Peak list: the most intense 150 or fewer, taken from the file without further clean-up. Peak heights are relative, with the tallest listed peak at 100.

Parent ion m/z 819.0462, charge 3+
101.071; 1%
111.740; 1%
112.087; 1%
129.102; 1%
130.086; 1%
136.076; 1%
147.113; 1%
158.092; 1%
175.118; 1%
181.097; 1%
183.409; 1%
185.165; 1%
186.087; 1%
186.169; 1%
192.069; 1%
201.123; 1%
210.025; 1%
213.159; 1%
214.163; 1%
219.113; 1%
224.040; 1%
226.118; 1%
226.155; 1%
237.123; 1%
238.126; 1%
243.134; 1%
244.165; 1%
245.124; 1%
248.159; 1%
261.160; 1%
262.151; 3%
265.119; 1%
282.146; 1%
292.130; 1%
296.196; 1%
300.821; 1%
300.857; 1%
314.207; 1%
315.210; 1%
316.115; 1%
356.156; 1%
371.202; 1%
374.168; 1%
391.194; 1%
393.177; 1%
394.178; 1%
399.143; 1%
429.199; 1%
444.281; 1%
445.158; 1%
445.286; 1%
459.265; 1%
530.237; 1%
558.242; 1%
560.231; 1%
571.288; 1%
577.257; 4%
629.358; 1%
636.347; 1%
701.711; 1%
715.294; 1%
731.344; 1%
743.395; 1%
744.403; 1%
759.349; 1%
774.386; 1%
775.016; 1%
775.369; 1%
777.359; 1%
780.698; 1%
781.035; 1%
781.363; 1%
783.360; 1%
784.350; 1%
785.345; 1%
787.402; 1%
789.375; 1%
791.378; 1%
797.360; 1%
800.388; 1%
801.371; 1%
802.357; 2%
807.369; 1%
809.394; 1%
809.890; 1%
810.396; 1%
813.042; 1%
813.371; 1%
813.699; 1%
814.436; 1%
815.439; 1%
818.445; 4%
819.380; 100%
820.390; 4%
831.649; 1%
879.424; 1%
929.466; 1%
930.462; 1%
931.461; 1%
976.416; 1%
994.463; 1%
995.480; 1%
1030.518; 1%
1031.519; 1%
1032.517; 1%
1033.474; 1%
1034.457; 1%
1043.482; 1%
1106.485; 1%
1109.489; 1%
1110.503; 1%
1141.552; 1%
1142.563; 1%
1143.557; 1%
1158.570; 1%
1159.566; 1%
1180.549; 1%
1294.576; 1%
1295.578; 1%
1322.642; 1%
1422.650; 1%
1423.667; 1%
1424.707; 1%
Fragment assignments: 129.102 (y1-H2O), 1033.474 (y11), 244.165 (y2), 813.371 (p-NH3(3+)), 813.699 (p-NH3(3+)+i), 371.202 (b3), 1109.489 (b10), 1034.457 (y21-NH3(2+)), 994.463 (b9), 147.113 (y1), 781.035 (y23(3+)+i), 1294.576 (b12), 775.369 (y8), 226.155 (y2-H2O), 226.118 (b4-NH3(2+)), 780.698 (y23(3+)), 459.265 (y5), 813.042 (p-H2O(3+)), 1422.650 (b13), 731.344 (y15(2+)), 112.087 (immonium R-NH3), 1295.578 (b12+i), 976.416 (y10), 781.363 (y23(3+)+2i), 797.360 (b15(2+)), 1106.485 (b22(2+)), 1180.549 (b11), 636.347 (b6), 130.086 (y1-NH3)
Top hit: DVRPPAGWDDANKGNSSDNGGTPK [probable, 90%]
PTMs: none
Formula: C101H155N33O39
Monoisotopic mass: 2454.1160 Da
Precursor mass error: +0.3 ppm
Explained intensity: 4%

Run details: Digest: trypsin. Instrument for these spectra: Q Exactive HF.